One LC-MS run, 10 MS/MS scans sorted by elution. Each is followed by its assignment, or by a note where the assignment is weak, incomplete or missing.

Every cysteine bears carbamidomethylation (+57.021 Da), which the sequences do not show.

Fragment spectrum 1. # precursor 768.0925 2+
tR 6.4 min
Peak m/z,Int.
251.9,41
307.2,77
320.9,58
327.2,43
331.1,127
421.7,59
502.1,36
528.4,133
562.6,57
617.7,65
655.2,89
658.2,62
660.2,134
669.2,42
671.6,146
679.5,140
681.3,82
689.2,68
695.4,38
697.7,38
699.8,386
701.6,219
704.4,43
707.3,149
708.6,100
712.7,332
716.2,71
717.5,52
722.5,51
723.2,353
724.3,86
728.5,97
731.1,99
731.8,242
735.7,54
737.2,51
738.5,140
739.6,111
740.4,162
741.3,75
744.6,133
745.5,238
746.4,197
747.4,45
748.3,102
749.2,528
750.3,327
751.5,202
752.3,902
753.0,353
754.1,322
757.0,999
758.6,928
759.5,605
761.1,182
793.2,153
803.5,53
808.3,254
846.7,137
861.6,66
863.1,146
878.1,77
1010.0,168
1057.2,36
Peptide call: unidentified

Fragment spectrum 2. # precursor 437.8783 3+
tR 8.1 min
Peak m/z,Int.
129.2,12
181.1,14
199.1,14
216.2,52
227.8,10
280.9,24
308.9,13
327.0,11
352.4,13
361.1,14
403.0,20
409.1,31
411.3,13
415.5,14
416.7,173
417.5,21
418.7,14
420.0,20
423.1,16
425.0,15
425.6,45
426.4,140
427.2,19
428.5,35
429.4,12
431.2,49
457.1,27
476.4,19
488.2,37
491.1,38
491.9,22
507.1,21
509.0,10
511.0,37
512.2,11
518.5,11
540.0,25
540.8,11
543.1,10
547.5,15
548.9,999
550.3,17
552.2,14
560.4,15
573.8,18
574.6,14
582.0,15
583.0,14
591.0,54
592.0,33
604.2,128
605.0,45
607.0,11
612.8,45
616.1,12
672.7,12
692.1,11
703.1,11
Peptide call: no reliable match

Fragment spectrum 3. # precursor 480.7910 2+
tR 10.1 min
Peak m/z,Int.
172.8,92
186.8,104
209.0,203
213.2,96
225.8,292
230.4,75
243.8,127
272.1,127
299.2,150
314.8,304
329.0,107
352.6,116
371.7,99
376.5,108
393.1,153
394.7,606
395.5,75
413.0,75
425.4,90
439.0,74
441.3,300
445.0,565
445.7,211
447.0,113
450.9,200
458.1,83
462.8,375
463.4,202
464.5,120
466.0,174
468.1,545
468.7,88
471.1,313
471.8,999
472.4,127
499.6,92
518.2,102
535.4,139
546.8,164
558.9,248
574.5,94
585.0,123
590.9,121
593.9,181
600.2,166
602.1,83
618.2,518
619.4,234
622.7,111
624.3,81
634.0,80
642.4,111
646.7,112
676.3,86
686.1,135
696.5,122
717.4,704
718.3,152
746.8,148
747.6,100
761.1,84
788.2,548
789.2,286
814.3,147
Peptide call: no confident match

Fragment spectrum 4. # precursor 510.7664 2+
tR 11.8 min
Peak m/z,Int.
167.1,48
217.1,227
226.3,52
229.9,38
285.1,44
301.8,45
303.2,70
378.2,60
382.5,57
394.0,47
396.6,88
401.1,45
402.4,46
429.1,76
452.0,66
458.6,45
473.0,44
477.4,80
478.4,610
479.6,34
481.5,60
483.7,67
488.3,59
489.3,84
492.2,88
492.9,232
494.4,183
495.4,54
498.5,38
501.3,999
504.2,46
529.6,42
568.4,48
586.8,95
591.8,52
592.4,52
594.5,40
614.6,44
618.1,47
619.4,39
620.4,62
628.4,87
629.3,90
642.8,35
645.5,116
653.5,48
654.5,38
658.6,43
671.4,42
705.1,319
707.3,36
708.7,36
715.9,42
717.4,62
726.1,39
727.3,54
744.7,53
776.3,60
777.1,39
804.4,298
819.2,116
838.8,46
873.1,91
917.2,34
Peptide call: SEVINTTEK
Certainty: weak
Peaks accounted for: [(478.4, "y4"), (705.1, "y6"), (804.4, "y7"), (217.1, "b2"), (429.1, "b4"), (727.3, "b7-18"), (501.3, "parent-18(2+)"), (479.6, "y4+i")]

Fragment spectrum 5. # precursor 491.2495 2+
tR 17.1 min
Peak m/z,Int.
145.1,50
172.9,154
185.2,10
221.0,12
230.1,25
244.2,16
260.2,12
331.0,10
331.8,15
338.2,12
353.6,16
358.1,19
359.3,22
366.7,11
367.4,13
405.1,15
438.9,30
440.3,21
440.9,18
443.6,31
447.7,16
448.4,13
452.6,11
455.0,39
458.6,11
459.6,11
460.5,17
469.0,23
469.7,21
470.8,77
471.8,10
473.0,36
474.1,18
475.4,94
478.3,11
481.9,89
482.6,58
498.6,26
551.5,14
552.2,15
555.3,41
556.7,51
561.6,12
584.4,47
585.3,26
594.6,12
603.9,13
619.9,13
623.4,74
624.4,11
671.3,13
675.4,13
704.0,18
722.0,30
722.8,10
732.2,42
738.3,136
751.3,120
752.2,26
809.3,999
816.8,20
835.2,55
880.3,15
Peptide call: TAADEYAIK
Certainty: strong
PTMs: none
Mass error: +3.0 ppm
Matched intensity: 55%
Protein's organism: Trichococcus patagoniensis
Peaks accounted for: [(623.4, "y5"), (738.3, "y6"), (809.3, "y7"), (172.9, "b2"), (722.0, "b7"), (835.2, "b8"), (145.1, "a2"), (481.9, "parent-18(2+)"), (624.4, "y5+i")]

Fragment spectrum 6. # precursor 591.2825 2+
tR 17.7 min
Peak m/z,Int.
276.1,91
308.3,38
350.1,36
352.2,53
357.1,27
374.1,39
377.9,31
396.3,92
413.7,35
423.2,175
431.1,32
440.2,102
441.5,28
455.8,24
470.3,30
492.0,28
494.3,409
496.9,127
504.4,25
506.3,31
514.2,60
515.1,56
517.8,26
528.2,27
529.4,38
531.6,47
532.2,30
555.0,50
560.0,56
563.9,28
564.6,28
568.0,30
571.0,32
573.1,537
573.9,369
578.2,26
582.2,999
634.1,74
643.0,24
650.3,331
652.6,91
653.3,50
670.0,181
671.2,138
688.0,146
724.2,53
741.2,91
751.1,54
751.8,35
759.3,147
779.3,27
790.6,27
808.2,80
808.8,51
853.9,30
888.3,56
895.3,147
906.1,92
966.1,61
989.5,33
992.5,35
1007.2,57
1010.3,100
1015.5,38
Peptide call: GNDSGTGVAFTR
Certainty: very strong
PTMs: none
Mass error: +2.7 ppm
Matched intensity: 54%
Protein's organism: Trichococcus patagoniensis
Peaks accounted for: [(276.1, "y2"), (423.2, "y3"), (494.3, "y4"), (650.3, "y6"), (808.2, "y8"), (895.3, "y9"), (1010.3, "y10"), (374.1, "b4"), (431.1, "b5"), (532.2, "b6"), (688.0, "b8"), (759.3, "b9"), (906.1, "b10"), (1007.2, "b11"), (357.1, "b4-17"), (514.2, "b6-18"), (571.0, "b7-18"), (670.0, "b8-18"), (741.2, "b9-18"), (888.3, "b10-18"), (582.2, "parent-18(2+)")]

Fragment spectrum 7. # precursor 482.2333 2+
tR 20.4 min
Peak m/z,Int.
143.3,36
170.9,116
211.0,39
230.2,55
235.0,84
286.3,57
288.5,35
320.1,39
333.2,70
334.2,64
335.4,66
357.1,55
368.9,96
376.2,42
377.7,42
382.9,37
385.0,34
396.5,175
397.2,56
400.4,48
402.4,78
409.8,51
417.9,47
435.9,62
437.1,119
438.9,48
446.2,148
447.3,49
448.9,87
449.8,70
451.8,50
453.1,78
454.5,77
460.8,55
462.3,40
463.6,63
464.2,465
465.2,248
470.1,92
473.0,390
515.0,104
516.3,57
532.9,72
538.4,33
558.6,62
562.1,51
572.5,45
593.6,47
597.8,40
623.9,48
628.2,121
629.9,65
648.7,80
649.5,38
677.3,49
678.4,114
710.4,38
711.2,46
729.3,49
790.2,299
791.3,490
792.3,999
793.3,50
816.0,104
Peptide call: unassigned

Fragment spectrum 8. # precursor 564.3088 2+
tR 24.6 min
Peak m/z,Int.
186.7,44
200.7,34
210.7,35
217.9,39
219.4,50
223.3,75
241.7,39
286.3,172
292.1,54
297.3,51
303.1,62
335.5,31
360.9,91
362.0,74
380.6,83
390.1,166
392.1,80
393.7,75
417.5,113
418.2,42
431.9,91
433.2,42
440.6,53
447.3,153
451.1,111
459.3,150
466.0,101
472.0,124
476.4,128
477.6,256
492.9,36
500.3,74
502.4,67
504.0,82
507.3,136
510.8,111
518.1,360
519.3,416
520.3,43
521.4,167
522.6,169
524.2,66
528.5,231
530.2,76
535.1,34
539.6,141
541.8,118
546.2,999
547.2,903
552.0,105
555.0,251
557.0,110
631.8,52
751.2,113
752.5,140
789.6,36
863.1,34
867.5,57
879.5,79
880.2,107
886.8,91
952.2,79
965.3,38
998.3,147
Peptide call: unknown

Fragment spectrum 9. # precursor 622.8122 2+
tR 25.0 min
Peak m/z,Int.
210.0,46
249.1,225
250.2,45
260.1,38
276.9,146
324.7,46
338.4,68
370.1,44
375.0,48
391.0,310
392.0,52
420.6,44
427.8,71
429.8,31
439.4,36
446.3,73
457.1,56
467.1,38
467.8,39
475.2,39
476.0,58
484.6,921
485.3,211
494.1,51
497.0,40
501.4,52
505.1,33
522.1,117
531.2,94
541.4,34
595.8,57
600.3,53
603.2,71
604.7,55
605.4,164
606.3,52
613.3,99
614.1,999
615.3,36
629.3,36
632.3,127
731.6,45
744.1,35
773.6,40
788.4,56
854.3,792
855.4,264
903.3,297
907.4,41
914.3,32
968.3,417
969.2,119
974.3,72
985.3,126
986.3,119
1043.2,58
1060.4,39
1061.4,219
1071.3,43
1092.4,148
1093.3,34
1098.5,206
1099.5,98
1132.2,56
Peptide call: YLNPQQYYR
Certainty: moderate
Peaks accounted for: [(854.3, "y6"), (427.8, "y6(2+)"), (968.3, "y7"), (484.6, "y7(2+)"), (276.9, "b2"), (391.0, "b3"), (907.4, "b7"), (249.1, "a2"), (614.1, "parent-18(2+)"), (392.0, "b3+i"), (855.4, "y6+i"), (969.2, "y7+i")]

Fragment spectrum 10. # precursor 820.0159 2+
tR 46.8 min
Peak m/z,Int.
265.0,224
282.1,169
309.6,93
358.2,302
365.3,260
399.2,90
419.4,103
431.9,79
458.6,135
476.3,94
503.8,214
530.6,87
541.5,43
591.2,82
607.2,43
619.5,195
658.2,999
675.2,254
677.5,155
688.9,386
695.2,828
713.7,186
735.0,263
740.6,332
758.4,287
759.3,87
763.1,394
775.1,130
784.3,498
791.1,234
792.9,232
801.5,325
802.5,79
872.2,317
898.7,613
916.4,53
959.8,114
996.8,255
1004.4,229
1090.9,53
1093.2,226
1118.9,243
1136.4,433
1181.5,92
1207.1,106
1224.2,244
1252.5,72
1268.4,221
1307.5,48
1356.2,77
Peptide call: no reliable match

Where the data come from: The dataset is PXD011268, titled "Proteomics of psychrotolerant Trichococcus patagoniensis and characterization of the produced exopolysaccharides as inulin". Sample origin: Trichococcus patagoniensis. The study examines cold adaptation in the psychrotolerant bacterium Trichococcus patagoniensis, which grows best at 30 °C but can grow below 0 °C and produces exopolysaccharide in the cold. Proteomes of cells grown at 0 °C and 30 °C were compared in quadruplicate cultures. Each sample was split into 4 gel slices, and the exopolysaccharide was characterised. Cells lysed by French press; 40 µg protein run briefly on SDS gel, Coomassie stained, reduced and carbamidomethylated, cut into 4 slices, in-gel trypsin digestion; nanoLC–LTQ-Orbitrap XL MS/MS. Experimental condition: strain: DSM 18806T; material: cells; treatment: growth at 0 °C; extract: French press lysate, in-gel tryptic digest; fraction: gel slice a. Protease: trypsin. The peptide ions were fragmented by CID. Fragment masses are of low resolution, good to about 0.5 m/z.